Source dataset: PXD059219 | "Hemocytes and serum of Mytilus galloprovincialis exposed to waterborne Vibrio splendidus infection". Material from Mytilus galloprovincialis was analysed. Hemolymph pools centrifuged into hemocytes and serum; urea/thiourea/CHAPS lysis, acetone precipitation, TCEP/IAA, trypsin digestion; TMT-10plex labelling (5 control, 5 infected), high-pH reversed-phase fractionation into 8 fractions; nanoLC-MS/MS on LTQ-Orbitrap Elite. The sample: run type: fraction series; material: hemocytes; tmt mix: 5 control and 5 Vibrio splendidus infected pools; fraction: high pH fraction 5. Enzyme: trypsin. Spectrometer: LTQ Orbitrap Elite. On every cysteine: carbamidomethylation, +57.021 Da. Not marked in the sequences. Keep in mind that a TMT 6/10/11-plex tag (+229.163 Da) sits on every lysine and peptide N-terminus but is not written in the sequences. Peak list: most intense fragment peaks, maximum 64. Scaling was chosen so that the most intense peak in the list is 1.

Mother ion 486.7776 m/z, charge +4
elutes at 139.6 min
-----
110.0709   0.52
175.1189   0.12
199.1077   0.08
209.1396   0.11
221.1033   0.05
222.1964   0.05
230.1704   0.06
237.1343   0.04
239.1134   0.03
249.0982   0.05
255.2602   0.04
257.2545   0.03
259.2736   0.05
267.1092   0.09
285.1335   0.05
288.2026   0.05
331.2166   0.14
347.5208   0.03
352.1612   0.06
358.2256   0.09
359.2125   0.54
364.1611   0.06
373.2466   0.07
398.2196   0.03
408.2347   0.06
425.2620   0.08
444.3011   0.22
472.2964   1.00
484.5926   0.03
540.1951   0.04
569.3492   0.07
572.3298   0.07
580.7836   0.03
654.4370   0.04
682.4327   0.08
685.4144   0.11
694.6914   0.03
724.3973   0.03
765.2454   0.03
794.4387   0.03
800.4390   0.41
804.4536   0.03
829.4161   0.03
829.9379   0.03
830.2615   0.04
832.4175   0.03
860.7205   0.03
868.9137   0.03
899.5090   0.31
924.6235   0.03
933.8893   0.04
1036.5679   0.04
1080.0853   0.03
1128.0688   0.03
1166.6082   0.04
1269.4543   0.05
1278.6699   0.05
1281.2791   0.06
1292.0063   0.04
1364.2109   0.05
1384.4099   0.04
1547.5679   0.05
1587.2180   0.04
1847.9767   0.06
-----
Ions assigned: 175.1189 y1, 288.2026 y2, 425.2620 y3, 572.3298 y4, 685.4144 y5, 800.4390 y6, 899.5090 y7, 1036.5679 y8, 359.2125 b1, 472.2964 b2, 569.3492 b3, 682.4327 b4, 408.2347 y3-17, 331.2166 a1, 444.3011 a2, 654.4370 a4, 209.1396 internal HV-28, 237.1343 internal HV, 239.1134 internal EH-28, 249.0982 internal EH-18, 267.1092 internal EH, 285.1335 internal FH, 352.1612 internal HVD, 364.1611 internal PEH, 398.2196 internal IFH, 110.0709 H immonium, 230.1704 tag ion
Matches:
1) EIPIPEHVDIFHLR (99%)
Chemical formula: C88[13C]4H143N22[15N]O23
Calculated monoisotopic mass: 1943.0832 Da
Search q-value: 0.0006
From protein: ATP-binding cassette, subfamily F, member 2 (MGAL_10B077278, A0A8B6HPF0)
Taxon: Mytilus galloprovincialis
Residues whose order the peaks leave open: P5-E6